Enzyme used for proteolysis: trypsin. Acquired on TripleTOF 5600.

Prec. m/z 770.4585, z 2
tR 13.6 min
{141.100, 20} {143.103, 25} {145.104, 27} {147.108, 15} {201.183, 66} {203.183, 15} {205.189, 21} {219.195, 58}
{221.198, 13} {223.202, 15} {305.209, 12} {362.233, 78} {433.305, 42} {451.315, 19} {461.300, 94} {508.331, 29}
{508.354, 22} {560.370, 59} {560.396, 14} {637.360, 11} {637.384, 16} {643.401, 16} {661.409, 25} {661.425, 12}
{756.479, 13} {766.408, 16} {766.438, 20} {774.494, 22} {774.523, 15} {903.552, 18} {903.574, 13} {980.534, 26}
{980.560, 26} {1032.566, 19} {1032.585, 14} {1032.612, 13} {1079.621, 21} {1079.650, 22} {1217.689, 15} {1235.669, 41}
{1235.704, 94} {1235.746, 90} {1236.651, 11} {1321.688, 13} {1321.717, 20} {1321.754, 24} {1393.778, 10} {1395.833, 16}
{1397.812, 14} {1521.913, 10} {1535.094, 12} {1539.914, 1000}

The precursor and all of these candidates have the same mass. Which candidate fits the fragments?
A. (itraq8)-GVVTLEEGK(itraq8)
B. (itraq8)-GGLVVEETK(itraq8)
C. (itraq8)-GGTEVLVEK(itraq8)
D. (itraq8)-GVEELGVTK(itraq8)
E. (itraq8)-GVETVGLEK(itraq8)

It's A: (itraq8)-GVVTLEEGK(itraq8).

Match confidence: 0.99
Peak identities: 451.315 -> y1; 508.331 -> y2; 637.384 -> y3; 766.438 -> y4; 980.560 -> y6; 1079.621 -> y7; 362.233 -> b1; 461.300 -> b2; 560.370 -> b3; 661.425 -> b4; 774.494 -> b5; 903.552 -> b6; 1032.585 -> b7; 643.401 -> b4-H2O; 756.479 -> b5-H2O; 433.305 -> a2; 1539.914 -> p; 305.209 -> cleaved tag